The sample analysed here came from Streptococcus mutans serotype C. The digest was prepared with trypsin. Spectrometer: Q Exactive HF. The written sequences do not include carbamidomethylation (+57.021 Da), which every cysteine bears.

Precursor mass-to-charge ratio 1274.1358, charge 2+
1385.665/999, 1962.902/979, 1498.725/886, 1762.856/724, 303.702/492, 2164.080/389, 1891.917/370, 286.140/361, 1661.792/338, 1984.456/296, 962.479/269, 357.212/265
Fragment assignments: 1385.665 [y13], 1498.725 [y14 +I], 1661.792 [y15 +Y], 1762.856 [y16 +T], 1891.917 [y17 +E], 286.140 [b3 +GDL]
Candidate: GDLVTVAETYISPINLFSGTENGK + a sodium ion in place of a proton (+21.982 Da) (site open) 40%; alternatively none of these 60%